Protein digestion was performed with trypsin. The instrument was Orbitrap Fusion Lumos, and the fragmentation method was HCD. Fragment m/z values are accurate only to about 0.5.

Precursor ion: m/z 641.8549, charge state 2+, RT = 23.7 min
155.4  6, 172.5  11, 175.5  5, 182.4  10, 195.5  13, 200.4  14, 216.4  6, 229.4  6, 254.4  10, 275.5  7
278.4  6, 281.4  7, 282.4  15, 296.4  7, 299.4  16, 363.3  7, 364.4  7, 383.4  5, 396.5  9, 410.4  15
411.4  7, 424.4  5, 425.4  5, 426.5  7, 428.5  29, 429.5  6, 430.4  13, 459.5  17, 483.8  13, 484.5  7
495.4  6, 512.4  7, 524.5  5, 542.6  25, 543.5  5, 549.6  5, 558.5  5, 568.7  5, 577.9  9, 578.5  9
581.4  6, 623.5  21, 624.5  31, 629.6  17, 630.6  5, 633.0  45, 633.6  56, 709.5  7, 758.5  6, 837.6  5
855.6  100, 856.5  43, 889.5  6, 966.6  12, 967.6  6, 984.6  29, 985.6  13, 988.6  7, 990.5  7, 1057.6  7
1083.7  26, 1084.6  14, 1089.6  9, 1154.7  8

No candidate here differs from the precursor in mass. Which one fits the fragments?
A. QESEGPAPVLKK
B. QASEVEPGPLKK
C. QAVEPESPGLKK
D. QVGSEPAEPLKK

QAVEPESPGLKK, option C.

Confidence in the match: high, 99%
Assigned peaks: 172.5 [a2]; 182.4 [b2-H2O]; 200.4 [b2]; 275.5 [y2]; 281.4 [b3-H2O]; 282.4 [b3-NH3]; 299.4 [b3]; 410.4 [b4-H2O]; 524.5 [y5-H2O]; 542.6 [y5]; 543.5 [y5 13C]; 577.9 [y11++]; 629.6 [y6]; 630.6 [y6 13C]; 633.0 [parent-H2O++]; 758.5 [y7]; 837.6 [y8-H2O]; 855.6 [y8]; 856.5 [y8 13C]; 966.6 [y9-H2O]; 984.6 [y9]; 985.6 [y9 13C]; 990.5 [b10-H2O]; 1083.7 [y10]; 1084.6 [y10 13C]; 1154.7 [y11]